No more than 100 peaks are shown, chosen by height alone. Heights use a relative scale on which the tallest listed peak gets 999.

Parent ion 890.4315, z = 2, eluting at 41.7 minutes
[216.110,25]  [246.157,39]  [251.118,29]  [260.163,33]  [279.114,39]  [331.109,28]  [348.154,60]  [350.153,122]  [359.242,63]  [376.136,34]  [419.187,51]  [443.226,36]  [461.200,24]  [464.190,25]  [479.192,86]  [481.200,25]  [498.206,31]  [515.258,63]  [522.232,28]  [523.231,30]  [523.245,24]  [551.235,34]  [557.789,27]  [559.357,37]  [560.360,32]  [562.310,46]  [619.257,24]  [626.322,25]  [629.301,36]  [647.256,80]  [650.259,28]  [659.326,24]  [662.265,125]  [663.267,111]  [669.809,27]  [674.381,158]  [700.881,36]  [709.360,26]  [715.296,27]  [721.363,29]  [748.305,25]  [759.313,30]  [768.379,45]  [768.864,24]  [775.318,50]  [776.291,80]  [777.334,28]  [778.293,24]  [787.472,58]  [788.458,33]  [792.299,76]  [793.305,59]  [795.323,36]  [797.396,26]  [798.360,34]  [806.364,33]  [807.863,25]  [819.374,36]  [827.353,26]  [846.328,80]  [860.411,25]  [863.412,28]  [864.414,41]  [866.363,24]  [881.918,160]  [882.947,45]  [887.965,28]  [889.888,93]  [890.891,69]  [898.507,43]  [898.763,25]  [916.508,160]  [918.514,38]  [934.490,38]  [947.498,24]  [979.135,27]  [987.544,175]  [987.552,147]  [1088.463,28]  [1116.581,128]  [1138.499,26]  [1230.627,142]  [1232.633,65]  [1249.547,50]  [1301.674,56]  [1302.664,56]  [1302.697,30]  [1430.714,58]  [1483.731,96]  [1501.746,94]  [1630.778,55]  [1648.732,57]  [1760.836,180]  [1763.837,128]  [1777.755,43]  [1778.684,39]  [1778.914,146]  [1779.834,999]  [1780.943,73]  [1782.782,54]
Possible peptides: {"MFAEANEAELDSILAR": 0.99}
Mods: none
Chemical formula: C76H122N20O27S
Calculated mass: 1778.8509 Da
Bond coverage: 12 of 15
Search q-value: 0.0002
Protein match: Uronate isomerase (uxaC, Q8XAI7)
Observed mass: 1778.848 Da
Cleavage: one end was not made by the enzyme
Assigned peaks: 246.157 [y2]; 251.118 [a2]; 279.114 [b2]; 348.154 [FAE internal]; 350.153 [b3]; 359.242 [y3]; 479.192 [b4]; 559.357 [y5]; 647.256 [b6-NH3]; 674.381 [y6]; 775.318 [b7-H2O]; 776.291 [b7-NH3]; 787.472 [y7]; 846.328 [b8-H2O]; 881.918 [precursor-NH3++]; 898.507 [y8-H2O]; 916.508 [y8]; 987.544 [y9]; 1088.463 [b10-H2O]; 1116.581 [y10]; 1230.627 [y11]; 1301.674 [y12]; 1430.714 [y13]; 1483.731 [y14-H2O]; 1501.746 [y14]; 1630.778 [y15-H2O]

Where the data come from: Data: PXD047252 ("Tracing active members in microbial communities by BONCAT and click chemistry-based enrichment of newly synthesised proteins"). Organisms in this study: Saccharomyces cerevisiae and Escherichia coli str. K-12 substr. W3110. The study develops a workflow to enrich newly synthesised proteins labelled by BONCAT (azidohomoalanine) using click chemistry and streptavidin affinity capture for metaproteomics. It was tested on a mixture of AHA-labelled E. coli shifted from glucose to lactose and unlabelled yeast. It was then applied to a laboratory biogas reactor community shifted from glucose to ethanol. Sample details: extract: newly synthesised protein eluate (amino acid-blocked streptavidin beads). Proteolysis: trypsin. The mass spectrometer was Bruker Daltonics timsTOF series.